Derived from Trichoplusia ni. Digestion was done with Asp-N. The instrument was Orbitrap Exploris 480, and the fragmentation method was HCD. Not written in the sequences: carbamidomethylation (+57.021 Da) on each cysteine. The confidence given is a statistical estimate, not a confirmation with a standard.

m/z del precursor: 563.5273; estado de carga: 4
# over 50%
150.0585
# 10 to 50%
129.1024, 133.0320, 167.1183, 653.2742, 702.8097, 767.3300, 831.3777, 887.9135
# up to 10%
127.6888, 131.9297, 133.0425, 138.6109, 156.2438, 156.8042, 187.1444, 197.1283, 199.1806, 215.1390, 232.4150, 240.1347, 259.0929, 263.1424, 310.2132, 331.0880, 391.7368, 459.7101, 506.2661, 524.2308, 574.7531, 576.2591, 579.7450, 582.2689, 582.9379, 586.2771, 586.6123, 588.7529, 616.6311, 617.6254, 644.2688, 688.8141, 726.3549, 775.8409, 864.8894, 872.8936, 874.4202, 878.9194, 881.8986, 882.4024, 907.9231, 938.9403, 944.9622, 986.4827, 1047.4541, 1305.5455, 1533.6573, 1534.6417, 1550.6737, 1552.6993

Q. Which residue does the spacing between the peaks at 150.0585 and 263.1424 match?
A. Taking the difference yields 113.0839, in agreement with leucine or isoleucine (L/I), residue mass 113.0841.

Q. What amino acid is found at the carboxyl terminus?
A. Methionine, M.

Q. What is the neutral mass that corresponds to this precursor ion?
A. Neutral mass = 4 × (m/z − 1.00728) = 2250.080 Da.

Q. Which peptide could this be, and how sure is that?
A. DKRAGECTEEEVEKIITIM (confidence 0.98)

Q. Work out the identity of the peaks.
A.
m/z 133.0425: immonium C(cam)
m/z 150.0585: y1
m/z 187.1444: IT-CO internal
m/z 197.1283: IT-H2O internal
m/z 215.1390: IT internal
m/z 259.0929: EE internal
m/z 263.1424: y2
m/z 459.7101: b8++
m/z 524.2308: b9++
m/z 579.7450: b10-H2O++
m/z 588.7529: b10++
m/z 644.2688: b11-H2O++
m/z 653.2742: b11++
m/z 702.8097: b12++
m/z 767.3300: b13++
m/z 831.3777: b14++
m/z 878.9194: b15-H2O++
m/z 882.4024: y15-NH3++
m/z 887.9135: b15++
m/z 1047.4541: b9
m/z 1305.5455: b11
m/z 1533.6573: b13